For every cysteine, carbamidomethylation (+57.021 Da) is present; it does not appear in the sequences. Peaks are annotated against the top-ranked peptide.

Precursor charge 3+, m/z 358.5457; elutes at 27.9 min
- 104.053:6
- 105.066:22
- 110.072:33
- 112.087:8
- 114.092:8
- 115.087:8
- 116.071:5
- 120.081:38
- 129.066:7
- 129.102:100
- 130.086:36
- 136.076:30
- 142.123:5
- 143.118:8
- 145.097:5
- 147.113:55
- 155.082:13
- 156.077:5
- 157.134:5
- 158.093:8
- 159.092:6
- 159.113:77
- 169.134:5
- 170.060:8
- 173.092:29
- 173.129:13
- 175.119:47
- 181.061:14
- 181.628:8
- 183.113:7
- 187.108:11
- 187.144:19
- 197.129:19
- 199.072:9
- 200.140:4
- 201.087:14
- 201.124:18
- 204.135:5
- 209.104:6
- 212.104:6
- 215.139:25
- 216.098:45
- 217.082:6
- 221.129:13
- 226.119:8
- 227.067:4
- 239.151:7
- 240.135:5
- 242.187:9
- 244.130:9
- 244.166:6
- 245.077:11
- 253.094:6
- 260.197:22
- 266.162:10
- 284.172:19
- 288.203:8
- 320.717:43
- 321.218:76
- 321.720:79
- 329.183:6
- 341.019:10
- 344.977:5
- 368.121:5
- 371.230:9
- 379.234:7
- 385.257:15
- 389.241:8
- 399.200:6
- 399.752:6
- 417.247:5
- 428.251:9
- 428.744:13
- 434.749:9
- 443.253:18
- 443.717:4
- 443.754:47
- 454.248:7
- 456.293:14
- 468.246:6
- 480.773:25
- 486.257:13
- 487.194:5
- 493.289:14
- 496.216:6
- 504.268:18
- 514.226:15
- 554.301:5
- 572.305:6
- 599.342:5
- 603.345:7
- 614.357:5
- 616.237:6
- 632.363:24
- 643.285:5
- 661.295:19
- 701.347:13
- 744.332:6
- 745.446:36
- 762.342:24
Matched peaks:
y1+ +K: 147.113
y2+ +L: 260.197
y3+ +E: 389.241
y4+ +D: 504.268
y5+ +K: 632.363
y6+ +L: 745.446
y8++ +SQ: 480.773
b2+ +IS: 201.124
b3+ +Q: 329.183
y1-H2O+: 129.102
y1-NH3+: 130.086
y2-H2O+: 242.187
y3-H2O+: 371.230
y4-H2O+: 486.257
y5-H2O+: 614.357
y7-H2O++: 428.251
y7-NH3++: 428.744
b2-H2O+: 183.113
a2+: 173.129
Likeliest peptide: ISQLKDELK
ID confidence: 99%
Close rivals: nothing close
Modified residues: none
Chemical formula: C47H84N12O16
Calculated monoisotopic mass: 1072.6128 Da
Observed mass: 1072.615 Da
Order not fixed by the main ion series: none
Probably mixed in: AEITFDDHK (3+), giving b2+ 201.087, y2+ 284.172, y3+ 399.200, y4+ 514.226, y5+ 661.295, y6+ 762.342

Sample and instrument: The sample material stems from Cricetulus griseus. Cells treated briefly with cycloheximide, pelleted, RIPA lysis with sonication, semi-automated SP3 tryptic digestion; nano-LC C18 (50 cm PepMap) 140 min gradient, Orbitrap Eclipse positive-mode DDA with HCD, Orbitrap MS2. Proteins were cut into peptides with trypsin. Instrument: Orbitrap Eclipse; fragmentation: HCD.